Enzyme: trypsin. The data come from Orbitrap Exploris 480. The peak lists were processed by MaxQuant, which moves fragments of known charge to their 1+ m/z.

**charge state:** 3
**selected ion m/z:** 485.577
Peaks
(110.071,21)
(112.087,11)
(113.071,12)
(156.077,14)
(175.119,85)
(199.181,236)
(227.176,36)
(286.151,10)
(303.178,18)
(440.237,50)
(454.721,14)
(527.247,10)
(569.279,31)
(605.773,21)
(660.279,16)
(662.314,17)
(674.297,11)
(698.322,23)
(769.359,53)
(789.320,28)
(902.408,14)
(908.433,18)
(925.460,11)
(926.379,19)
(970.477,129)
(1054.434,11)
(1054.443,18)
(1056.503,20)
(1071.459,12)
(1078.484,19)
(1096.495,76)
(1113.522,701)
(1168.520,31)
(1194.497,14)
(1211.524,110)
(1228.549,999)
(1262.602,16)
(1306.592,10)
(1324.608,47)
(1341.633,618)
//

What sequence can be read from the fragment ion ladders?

Taking the precursor at m/z 485.577 with its charge of 3+, we get a neutral mass of 1453.709 Da.

y ions in order from the C-terminus, measured from water plus a proton (19.018):
y1 175.119: +156.101 = R
y2 303.178: +128.059 = Q
y3 440.237: +137.059 = H
y4 569.279: +129.042 = E
y5 698.322: +129.043 = E
y6 769.359: +71.037 = A
y7 925.460: +156.101 = R
y8 1056.503: +131.043 = M
y9 1113.522: +57.019 = G
y10 1228.549: +115.027 = D
y11 1341.633: +113.084 = L/I
Gap from the last y ion to MH+: 113.08 = L/I

Sequence matched: LLDGMRAEEHQR (theoretical mass 1453.710 Da). These steps cannot tell L from I.

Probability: 0.99
Annotated peaks:
- H immonium, 110.071
- R-NH3 immonium, 112.087
- y_1, 175.119
- a_2, 199.181
- b_2, 227.176
- y_2-NH3, 286.151
- y_2, 303.178
- y_3, 440.237
- y_7-NH3++, 454.721
- y_4, 569.279
- y_10-H2O++, 605.773
- y_11-H2O++, 662.314
- y_5, 698.322
- y_6, 769.359
- y_7-NH3, 908.433
- y_7, 925.460
- y_8, 1056.503
- y_9-NH3, 1096.495
- y_9, 1113.522
- y_10-NH3, 1211.524
- y_10, 1228.549
- b_11-H2O, 1262.602
- y_11-NH3, 1324.608
- y_11, 1341.633